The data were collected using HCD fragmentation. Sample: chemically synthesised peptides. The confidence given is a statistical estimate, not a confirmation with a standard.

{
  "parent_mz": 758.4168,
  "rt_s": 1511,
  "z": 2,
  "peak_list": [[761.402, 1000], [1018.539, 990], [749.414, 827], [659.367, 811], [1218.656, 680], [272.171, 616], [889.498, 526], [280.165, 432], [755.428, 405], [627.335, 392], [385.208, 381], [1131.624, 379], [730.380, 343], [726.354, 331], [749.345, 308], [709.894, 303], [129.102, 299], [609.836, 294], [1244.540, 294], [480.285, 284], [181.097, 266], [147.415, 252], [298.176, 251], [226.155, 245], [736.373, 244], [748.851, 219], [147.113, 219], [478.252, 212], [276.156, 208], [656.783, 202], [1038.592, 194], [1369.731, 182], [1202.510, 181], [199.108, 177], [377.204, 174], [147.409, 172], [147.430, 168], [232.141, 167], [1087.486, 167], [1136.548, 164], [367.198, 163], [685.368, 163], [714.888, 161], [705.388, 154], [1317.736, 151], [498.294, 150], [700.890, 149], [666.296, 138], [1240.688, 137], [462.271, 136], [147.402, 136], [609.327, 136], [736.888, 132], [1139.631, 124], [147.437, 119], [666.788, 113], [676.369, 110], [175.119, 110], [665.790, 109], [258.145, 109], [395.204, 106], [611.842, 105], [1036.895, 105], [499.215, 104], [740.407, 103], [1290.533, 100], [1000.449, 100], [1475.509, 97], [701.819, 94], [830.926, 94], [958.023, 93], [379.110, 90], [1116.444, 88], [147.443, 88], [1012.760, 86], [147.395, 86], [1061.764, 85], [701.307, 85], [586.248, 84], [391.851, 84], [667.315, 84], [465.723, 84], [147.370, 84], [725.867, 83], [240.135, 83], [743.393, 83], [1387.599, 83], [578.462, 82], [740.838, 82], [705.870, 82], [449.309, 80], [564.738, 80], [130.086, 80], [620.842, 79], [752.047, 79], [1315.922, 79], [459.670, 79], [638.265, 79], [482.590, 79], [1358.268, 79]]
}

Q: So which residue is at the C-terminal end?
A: The residue is lysine (K).

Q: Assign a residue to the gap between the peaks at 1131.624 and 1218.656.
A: A gap of 87.032 fits serine (S), residue mass 87.032.

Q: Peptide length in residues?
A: 14 amino acid residues.

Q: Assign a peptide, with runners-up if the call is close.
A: PTVSIEKPSVTTEK [99%]

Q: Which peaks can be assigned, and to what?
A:
y1+ 147.113
y2+ 276.156
y3+ 377.204
y4+ 478.252
y7+ 761.402
y8+ 889.498
y9+ 1018.539
y10+ 1131.624
y11+ 1218.656
y11++ 609.836
y12+ 1317.736
y12++ 659.367
y13++ 709.894
b2+ 199.108
b3+ 298.176
b4+ 385.208
b5+ 498.294
b6+ 627.335
b7+ 755.428
b10+ 1038.592
b11+ 1139.631
b12+ 1240.688
b12++ 620.842
b13+ 1369.731
b13++ 685.368
y1-H2O+ 129.102
y1-NH3+ 130.086
y2-H2O+ 258.145
y7-H2O+ 743.393
y13-H2O++ 700.890
b2-H2O+ 181.097
b3-H2O+ 280.165
b4-H2O+ 367.198
b5-H2O+ 480.285
b6-H2O+ 609.327
b12-H2O++ 611.842
b13-H2O++ 676.369
parent-H2O++ 749.414
internal-KP 226.155

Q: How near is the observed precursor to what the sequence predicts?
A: Computed m/z 758.4169, giving -0.1 ppm error.